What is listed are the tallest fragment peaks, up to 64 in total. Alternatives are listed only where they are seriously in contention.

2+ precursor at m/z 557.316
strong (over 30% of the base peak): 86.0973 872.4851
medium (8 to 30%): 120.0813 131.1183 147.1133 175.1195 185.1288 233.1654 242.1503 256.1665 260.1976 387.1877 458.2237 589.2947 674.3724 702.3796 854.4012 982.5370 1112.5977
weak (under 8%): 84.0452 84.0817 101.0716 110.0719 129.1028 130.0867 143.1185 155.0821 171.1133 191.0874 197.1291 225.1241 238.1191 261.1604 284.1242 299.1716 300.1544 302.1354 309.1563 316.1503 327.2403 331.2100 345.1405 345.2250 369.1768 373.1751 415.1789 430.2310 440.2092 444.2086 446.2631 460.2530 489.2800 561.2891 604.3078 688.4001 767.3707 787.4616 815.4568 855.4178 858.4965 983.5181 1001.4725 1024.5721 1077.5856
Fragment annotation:
| m/z | ion |
|---|---|
| 86.0973 | imm(L/I) |
| 872.4851 | y_8 |
| 242.1503 | b_2 |
| 175.1195 | y_1 |
| 702.3796 | y_6 |
| 589.2947 | y_5 |
| 982.5370 | y_9-18 |
| 171.1133 | internal GL |
| 299.1716 | b_3 |
| 983.5181 | y_9-17 |
| 460.2530 | y_4 |
| 84.0452 | imm(E-18) |
| 225.1241 | b_2-17 |
| 815.4568 | y_7 |
| 101.0716 | imm(Q) |
| 331.2100 | y_3 |
| 143.1185 | internal GL-28 |
Candidate: LQGLLEEGVR
Estimated probability: 99%
Theoretical neutral mass: 1112.6190 Da
Bond coverage: 7 of 9
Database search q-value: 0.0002
Taxon: Streptomyces rimosus
Precursor neutral mass: 1112.617 Da
Order not shown by the fragments: L1-Q2, G8-V9

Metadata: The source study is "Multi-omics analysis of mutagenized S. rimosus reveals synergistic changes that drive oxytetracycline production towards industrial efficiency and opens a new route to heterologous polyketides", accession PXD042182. Organism(s): Streptomyces rimosus subsp. rimosus. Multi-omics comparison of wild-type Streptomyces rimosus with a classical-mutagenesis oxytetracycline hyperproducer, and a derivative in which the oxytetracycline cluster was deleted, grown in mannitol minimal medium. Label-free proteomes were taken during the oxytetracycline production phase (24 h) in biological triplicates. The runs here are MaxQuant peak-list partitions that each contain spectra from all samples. The sample: material: cells. Cleaved with trypsin. Spectra from Q Exactive HF. Fragments with a clear isotope pattern were recalculated as singly charged ions.